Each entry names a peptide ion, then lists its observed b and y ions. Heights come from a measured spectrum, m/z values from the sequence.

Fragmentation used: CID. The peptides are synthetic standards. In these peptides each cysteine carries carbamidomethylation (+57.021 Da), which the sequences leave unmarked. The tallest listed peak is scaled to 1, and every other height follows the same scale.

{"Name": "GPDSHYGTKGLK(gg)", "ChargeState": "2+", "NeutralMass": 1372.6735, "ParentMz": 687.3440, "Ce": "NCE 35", "masses": [261.156,270.108,329.135,357.140,374.240,431.261,440.748,494.199,500.728,509.277,552.793,557.270,559.356,610.307,657.263,658.833,660.404,714.284,717.425,815.332,880.489,943.427,1000.448,1017.548,1104.580,1113.532,1219.607], "heights": [0.61,0.04,0.01,0.06,0.16,0.40,0.02,0.50,0.04,0.20,0.76,0.08,0.27,0.19,0.73,0.52,0.30,0.10,1.00,0.22,0.97,0.46,0.07,0.26,0.12,0.87,0.05], "ann": ["y1","b3","b6²⁺","b4","y2","y3","y7²⁺","b5","b10²⁺","y8²⁺","y9²⁺","b11²⁺","y4","y10²⁺","b6","y11²⁺","y5","b7","y6","b8","y7","b9","b10","y8","y9","b11","y10"]}

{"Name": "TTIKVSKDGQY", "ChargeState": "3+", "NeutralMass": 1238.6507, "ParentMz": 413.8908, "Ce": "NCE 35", "masses": [182.081,203.103,398.695,462.743,519.285,529.796,569.809,796.384], "heights": [0.14,0.19,0.16,0.05,1.00,0.11,0.22,0.03], "ann": ["y1","b2","y7²⁺","y8²⁺","y9²⁺","b10²⁺","y10²⁺","y7"]}

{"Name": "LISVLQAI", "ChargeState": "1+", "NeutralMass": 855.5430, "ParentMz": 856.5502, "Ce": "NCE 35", "masses": [314.207,331.198,413.276,444.282,526.360,543.350,630.382,654.419,725.456,743.466], "heights": [0.01,0.06,0.10,0.08,0.20,0.07,0.13,0.48,1.00,0.05], "ann": ["b3","y3","b4","y4","b5","y5","y6","b6","b7","y7"]}

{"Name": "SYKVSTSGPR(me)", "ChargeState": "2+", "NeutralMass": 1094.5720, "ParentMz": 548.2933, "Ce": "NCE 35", "masses": [251.103,286.187,343.209,379.198,405.703,423.246,430.241,478.266,504.777,531.289,565.298,618.321,666.346,717.389,753.378,810.399,845.484], "heights": [0.02,0.02,0.07,0.10,0.02,0.72,0.10,0.51,0.05,0.16,0.05,1.00,0.03,0.83,0.03,0.01,0.13], "ann": ["b2","y2","y3","b3","b8²⁺","y8²⁺","y4","b4","y9²⁺","y5","b5","y6","b6","y7","b7","b8","y8"]}

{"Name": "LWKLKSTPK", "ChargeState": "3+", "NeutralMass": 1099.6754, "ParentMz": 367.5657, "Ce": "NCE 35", "masses": [147.113,173.110,216.626,244.166,271.178,280.674,300.171,335.226,337.216,345.213,378.742,401.263,428.266,429.266,432.245,477.792,494.303,541.350,560.340,673.424], "heights": [0.05,0.03,0.02,0.05,0.02,0.02,0.13,0.12,0.06,0.05,0.06,0.31,0.03,0.12,0.08,0.13,1.00,0.01,0.02,0.07], "ann": ["y1","y3²⁺","y4²⁺","y2","b4²⁺","y5²⁺","b2","b5²⁺","y6²⁺","y3","b6²⁺","y7²⁺","b3","b7²⁺","y4","b8²⁺","y8²⁺","b4","y5","y6"]}

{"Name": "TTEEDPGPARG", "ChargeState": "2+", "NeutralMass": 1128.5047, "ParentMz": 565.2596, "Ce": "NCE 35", "masses": [203.103,232.140,277.656,332.145,335.169,400.230,457.252,461.188,464.212,514.736,527.744,554.305,576.215,669.331,673.268,730.289,798.374,898.379,927.417], "heights": [0.07,0.02,0.08,0.02,0.01,0.10,0.09,0.11,0.10,0.07,0.32,1.00,0.41,0.23,0.03,0.07,0.21,0.03,0.34], "ann": ["b2","y2","y6²⁺","b3","y7²⁺","y4","y5","b4","y9²⁺","y10²⁺","b10²⁺","y6","b5","y7","b6","b7","y8","b9","y9"]}

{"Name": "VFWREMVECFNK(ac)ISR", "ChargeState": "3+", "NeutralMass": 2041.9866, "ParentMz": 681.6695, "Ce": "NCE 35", "masses": [247.144,262.151,295.166,330.195,359.687,375.235,403.730,425.207,474.742,483.745,539.263,545.341,548.266,589.325,597.800,619.278,659.383,663.321,718.367,749.834,805.893,806.452,834.887,849.408,891.429,898.932,934.945,948.476,966.483,972.466,1077.519,1095.525,1194.594,1237.549,1384.618], "heights": [0.03,0.10,0.02,0.03,0.02,0.10,0.04,0.03,0.06,0.11,0.12,0.14,0.18,0.07,0.13,0.13,0.43,1.00,0.02,0.08,0.04,0.09,0.20,0.12,0.21,0.19,0.08,0.19,0.09,0.05,0.11,0.06,0.01,0.04,0.01], "ann": ["b2","y2","b4²⁺","y5²⁺","b5²⁺","y3","y6²⁺","b6²⁺","b7²⁺","y7²⁺","b8²⁺","y4","y8²⁺","b4","y9²⁺","b9²⁺","y5","y10²⁺","b5","b11²⁺","y12²⁺","y6","b12²⁺","b6","b13²⁺","y13²⁺","b14²⁺","b7","y7","y14²⁺","b8","y8","y9","b9","b10"]}

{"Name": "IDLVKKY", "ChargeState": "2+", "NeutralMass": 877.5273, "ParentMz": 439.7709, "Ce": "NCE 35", "masses": [182.081,229.118,269.173,285.186,310.176,325.715,342.202,349.234,383.229,537.340,569.366,650.424,697.461,765.451], "heights": [0.29,0.51,0.01,0.02,0.33,1.00,0.27,0.07,0.63,0.45,0.04,1.00,0.33,0.48], "ann": ["y1","b2","y4²⁺","b5²⁺","y2","y5²⁺","b3","b6²⁺","y6²⁺","y4","b5","y5","b6","y6"]}